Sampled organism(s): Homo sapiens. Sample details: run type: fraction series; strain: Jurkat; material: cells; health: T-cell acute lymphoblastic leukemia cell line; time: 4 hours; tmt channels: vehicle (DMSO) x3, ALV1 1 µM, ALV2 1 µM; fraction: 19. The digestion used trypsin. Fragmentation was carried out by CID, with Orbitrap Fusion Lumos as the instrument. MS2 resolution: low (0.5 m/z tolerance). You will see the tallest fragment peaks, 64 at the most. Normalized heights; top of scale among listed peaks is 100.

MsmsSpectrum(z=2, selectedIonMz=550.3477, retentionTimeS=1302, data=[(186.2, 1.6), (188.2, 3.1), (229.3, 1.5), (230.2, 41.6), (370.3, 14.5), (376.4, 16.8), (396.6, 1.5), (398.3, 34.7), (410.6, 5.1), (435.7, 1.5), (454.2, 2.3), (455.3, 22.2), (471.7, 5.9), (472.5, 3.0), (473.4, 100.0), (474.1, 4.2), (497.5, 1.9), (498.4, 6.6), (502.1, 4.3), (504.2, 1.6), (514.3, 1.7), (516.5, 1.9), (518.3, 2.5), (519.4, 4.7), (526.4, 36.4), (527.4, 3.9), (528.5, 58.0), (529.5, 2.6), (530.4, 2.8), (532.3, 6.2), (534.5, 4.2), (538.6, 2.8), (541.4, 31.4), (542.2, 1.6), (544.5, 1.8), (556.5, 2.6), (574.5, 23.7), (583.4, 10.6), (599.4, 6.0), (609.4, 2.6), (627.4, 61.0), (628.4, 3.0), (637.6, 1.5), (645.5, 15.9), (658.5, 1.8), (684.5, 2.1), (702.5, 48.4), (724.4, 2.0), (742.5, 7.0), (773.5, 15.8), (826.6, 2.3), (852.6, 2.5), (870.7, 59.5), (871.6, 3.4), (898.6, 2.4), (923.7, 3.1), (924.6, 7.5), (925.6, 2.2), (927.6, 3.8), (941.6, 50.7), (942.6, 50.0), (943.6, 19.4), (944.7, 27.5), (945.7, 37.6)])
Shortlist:
1. [TMT6plex]-PAGATPK[TMT6plex]: 0.99
Modified residues: a TMT 6/10/11-plex tag on the N-terminus and a TMT 6/10/11-plex tag on K7; Monoisotopic mass: 1098.6803 Da; Bonds covered: 6 of 6; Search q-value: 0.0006; From protein: Histone H1.5 (H1-5, P16401); Location: 134-140; Species: Homo sapiens; Residues the ladder does not order: none
Peaks accounted for: 376.4 = y1; 473.4 = y2; 574.5 = y3; 645.5 = y4; 702.5 = y5; 773.5 = y6; 398.3 = b2; 455.3 = b3; 526.4 = b4; 627.4 = b5; 724.4 = b6; 556.5 = y3-H2O; 684.5 = y5-H2O; 609.4 = b5-H2O; 370.3 = a2; 498.4 = a4; 599.4 = a5; 541.4 = precursor-H2O^2; 527.4 = b4 isotope